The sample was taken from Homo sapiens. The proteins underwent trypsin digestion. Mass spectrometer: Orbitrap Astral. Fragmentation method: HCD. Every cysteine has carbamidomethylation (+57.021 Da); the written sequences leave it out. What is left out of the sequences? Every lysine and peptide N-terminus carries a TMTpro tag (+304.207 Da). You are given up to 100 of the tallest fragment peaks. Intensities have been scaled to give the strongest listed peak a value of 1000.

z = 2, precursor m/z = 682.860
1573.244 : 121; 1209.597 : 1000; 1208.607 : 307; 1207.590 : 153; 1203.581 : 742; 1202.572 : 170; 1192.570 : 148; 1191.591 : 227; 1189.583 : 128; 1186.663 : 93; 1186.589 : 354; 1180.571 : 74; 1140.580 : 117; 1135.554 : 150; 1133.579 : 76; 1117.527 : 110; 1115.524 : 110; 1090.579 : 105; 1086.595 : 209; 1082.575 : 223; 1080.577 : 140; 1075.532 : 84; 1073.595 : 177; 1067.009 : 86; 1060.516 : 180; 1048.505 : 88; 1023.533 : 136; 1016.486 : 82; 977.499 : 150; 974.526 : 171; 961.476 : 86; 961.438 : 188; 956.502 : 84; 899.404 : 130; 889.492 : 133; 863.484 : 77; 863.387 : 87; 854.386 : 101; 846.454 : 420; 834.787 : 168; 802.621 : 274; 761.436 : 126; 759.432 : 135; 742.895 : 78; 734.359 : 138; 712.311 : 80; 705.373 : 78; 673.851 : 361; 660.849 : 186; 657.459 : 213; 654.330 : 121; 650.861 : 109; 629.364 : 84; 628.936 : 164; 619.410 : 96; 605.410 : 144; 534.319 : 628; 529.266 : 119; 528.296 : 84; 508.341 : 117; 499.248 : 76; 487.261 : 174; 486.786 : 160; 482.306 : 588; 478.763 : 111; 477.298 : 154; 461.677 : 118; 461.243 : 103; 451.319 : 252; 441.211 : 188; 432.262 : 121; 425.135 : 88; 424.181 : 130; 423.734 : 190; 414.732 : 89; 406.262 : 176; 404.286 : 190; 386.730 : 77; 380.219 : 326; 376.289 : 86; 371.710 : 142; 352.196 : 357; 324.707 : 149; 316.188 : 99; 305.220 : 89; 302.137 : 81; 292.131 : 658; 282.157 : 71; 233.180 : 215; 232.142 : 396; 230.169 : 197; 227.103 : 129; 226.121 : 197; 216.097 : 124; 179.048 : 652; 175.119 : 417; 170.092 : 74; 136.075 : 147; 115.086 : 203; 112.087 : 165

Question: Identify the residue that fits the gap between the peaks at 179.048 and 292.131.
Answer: Here the gap is 113.083, a match for leucine or isoleucine (L/I) with its residue mass of 113.084.

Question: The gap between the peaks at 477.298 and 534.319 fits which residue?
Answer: The residue mass of glycine (G) is 57.021, which matches the gap of 57.021.

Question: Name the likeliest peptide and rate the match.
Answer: TAGPQSQVLC - 99%

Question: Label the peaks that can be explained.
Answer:
179.048	y1
292.131	y2
734.359	y6
406.262	b1
477.298	b2
534.319	b3
759.432	b5
846.454	b6
974.526	b7
1073.595	b8
1186.663	b9
956.502	b7-H2O
673.851	precursor-H2O(2+)
441.211	int. PQSQ